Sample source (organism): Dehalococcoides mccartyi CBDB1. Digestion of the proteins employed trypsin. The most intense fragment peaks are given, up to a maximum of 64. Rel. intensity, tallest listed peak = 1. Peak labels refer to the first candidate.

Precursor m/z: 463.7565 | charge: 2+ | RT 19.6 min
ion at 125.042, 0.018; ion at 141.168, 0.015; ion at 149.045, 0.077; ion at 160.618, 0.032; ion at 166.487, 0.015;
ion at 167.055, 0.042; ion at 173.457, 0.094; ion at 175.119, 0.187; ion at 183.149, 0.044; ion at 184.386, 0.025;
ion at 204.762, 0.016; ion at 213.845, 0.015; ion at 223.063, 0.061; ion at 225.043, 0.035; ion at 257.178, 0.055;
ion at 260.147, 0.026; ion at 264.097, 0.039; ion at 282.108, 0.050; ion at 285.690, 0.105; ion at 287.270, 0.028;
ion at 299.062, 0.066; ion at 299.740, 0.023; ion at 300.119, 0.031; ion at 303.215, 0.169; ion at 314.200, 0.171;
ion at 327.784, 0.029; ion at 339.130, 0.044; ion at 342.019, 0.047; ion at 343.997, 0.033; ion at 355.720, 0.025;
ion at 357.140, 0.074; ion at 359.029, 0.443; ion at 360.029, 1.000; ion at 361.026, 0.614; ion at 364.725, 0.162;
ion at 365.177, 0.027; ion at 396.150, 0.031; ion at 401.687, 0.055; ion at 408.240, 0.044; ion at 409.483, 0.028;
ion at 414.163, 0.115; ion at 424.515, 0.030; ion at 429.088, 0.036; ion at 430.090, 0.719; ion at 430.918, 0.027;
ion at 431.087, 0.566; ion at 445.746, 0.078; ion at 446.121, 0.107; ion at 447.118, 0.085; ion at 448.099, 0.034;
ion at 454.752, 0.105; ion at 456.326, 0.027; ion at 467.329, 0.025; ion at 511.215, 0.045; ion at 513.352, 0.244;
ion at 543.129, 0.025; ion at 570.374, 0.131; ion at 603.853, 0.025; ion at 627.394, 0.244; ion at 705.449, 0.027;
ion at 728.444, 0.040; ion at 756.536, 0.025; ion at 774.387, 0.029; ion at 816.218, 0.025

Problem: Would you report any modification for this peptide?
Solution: Yes, the peptide has cyclisation to pyroglutamate on the N-terminus.

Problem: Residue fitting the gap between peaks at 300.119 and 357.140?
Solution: The match is glycine (G): gap 57.021, residue mass 57.021.

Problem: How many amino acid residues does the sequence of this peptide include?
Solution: Number of residues: 9.

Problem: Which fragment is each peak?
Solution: 175.119 = y1+ +R, 303.215 = y2+ +K, 513.352 = y4+ +PI, 257.178 = y4++, 570.374 = y5+ +G, 285.690 = y5++, 627.394 = y6+ +G, 314.200 = y6++, 728.444 = y7+ +T, 364.725 = y7++, 408.240 = y8++ +S, 300.119 = b3+ +(pyro)-QST, 357.140 = b4+ +G, 414.163 = b5+ +G, 511.215 = b6+ +P, 355.720 = y7-H2O++, 282.108 = b3-H2O+, 339.130 = b4-H2O+, 396.150 = b5-H2O+, 454.752 = precursor-H2O++

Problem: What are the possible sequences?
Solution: (pyro)-QSTGGPIKR (0.99)

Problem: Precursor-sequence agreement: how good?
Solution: +0.3 ppm, based on a calculated m/z of 463.7563.

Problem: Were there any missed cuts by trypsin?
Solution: 1: after K8.

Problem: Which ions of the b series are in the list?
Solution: b3, b4, b5 and b6.